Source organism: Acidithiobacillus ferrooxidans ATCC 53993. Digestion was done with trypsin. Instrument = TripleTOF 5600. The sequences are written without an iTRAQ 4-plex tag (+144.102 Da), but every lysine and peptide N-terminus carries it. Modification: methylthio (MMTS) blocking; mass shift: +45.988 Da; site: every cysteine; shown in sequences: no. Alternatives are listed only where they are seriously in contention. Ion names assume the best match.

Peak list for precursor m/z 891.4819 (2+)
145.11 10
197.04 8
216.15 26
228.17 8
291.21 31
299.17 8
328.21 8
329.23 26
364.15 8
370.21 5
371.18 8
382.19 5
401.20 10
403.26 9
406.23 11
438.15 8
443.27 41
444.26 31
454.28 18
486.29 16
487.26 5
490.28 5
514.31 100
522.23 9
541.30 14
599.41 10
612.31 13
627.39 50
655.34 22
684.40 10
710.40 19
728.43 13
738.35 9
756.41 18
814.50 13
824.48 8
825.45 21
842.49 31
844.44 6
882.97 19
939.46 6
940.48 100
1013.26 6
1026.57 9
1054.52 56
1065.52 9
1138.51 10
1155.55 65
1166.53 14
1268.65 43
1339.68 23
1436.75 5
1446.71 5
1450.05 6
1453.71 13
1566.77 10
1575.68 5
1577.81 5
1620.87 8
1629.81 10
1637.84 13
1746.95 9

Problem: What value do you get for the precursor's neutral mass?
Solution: 1780.949 Da; that is (m/z − 1.00728) times 2.

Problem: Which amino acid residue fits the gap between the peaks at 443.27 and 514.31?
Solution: Measured gap 71.04 versus residue mass 71.04: a match to alanine (A).

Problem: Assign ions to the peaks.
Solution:
291.21	y1+
454.28	y2+
541.30	y3+
655.34	y4+
756.41	y5+
940.48	y7+
1054.52	y8+
1155.55	y9+
1268.65	y10+
1339.68	y11+
1453.71	y12+
216.15	b1+
329.23	b2+
443.27	b3+
514.31	b4+
627.39	b5+
728.43	b6+
842.49	b7+
1026.57	b9+
824.48	b7-H2O+
825.45	b7-NH3+
882.97	parent-NH3++

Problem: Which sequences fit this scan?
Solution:
#1 AINALTNPSTNSYK	confident, 99%

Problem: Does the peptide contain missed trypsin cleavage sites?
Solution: It has none.

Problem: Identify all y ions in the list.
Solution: y1, y2, y3, y4, y5, y7, y8, y9, y10, y11 and y12.

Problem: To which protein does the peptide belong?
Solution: Glutamine synthetase (glnA, B7J4K9), residues 310 to 323.